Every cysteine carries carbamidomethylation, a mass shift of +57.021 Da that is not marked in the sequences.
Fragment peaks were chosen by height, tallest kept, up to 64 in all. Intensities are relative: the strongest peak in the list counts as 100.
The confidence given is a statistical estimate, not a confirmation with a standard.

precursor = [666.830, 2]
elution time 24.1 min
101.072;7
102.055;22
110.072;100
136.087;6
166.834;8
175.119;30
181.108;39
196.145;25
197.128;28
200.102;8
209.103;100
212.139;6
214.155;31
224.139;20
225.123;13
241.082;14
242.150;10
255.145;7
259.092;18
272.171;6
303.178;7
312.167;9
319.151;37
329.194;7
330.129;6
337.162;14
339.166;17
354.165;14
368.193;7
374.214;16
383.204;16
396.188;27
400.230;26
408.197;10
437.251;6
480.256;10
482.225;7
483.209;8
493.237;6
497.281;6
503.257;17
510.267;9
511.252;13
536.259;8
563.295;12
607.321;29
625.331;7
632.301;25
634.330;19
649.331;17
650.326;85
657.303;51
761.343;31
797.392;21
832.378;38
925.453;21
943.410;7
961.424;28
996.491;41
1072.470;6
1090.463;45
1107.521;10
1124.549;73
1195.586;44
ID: HAQAQYAYPGAR
Estimated confidence: fairly confident, 90%
Modified residues: none | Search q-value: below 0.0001 | Protein's organism: Homo sapiens | Observed mass: 1331.645 Da | Order not fixed by the main ion series: G10-A11
Peak labels:
101.072;7 "immonium Q"
102.055;22 "?"
110.072;100 "immonium H"
136.087;6 "?"
166.834;8 "?"
175.119;30 "y1"
181.108;39 "a2"
196.145;25 "?"
197.128;28 "?"
200.102;8 "AQ internal"
209.103;100 "b2"
212.139;6 "?"
214.155;31 "?"
224.139;20 "?"
225.123;13 "?"
241.082;14 "?"
242.150;10 "?"
255.145;7 "?"
259.092;18 "?"
272.171;6 "?"
303.178;7 "y3"
312.167;9 "?"
319.151;37 "b3-H2O"
329.194;7 "?"
330.129;6 "?"
337.162;14 "b3"
339.166;17 "?"
354.165;14 "?"
368.193;7 "?"
374.214;16 "?"
383.204;16 "y4-NH3"
396.188;27 "?"
400.230;26 "y4"
408.197;10 "b4"
437.251;6 "?"
480.256;10 "?"
482.225;7 "?"
483.209;8 "?"
493.237;6 "?"
497.281;6 "?"
503.257;17 "?"
510.267;9 "?"
511.252;13 "?"
536.259;8 "b5"
563.295;12 "y5"
607.321;29 "?"
625.331;7 "?"
632.301;25 "?"
634.330;19 "y6"
649.331;17 "?"
650.326;85 "?"
657.303;51 "?"
761.343;31 "?"
797.392;21 "y7"
832.378;38 "?"
925.453;21 "y8"
943.410;7 "?"
961.424;28 "?"
996.491;41 "y9"
1072.470;6 "?"
1090.463;45 "?"
1107.521;10 "y10-NH3"
1124.549;73 "y10"
1195.586;44 "y11"

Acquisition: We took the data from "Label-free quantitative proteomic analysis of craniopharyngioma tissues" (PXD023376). This sample is of Homo sapiens origin. Enzymatic digestion was performed using trypsin. Fragmentation: HCD; instrument: Q Exactive Plus.